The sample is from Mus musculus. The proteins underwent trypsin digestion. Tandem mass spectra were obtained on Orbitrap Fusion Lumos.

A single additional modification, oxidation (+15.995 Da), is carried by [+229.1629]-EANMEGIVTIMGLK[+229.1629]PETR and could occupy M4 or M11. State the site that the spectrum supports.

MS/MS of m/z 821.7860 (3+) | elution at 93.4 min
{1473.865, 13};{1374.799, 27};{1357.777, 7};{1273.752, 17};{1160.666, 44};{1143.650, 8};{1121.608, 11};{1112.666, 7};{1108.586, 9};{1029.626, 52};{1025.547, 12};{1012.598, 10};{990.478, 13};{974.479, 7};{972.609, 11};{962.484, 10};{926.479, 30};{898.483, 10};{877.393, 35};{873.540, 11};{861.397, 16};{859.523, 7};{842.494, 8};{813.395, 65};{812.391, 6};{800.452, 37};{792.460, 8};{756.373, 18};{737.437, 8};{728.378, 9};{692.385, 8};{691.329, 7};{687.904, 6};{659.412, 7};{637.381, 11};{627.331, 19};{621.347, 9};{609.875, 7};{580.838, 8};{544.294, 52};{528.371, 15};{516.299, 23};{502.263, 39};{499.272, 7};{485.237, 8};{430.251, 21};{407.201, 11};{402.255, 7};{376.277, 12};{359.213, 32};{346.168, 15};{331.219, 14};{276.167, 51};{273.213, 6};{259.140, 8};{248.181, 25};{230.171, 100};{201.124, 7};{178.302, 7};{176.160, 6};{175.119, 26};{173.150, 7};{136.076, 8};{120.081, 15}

The site that agrees with b6 at 877.393, y8 at 1160.666 and y10 at 1374.799 is M4 and not M11. M4 is the site: [+229.1629]-EANM[+15.9949]EGIVTIMGLK[+229.1629]PETR.

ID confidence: 99%
Peak annotations:
ion	m/z
y1 +R	175.119
y2 +T	276.167
y4 +PE	502.263
y5 +K[+229.1629]	859.523
y6 +L	972.609
y7 +G	1029.626
y8 +M	1160.666
y8 2+	580.838
y9 +I	1273.752
y9 2+	637.381
y10 +T	1374.799
y10 2+	687.904
y11 +V	1473.865
y11 2+	737.437
b1 +[+229.1629]-E	359.213
b2 +A	430.251
b3 +N	544.294
b4 +M[+15.9949]	691.329
b6 +EG	877.393
b7 +I	990.478
y2-NH3	259.140
y4-NH3	485.237
y5-NH3	842.494
y7-NH3	1012.598
y8-NH3	1143.650
y10-NH3	1357.777
b4-CH4SO	627.331
b5-CH4SO	756.373
b6-CH4SO	813.395
b7-CH4SO	926.479
b8-CH4SO	1025.547
a1	331.219
a2	402.255
a3	516.299
a7	962.484
p-CH4SO 3+	800.452
internal VT	201.124
internal GLK[+229.1629]	528.371
internal MGLK[+229.1629]	659.412
cleaved tag	230.171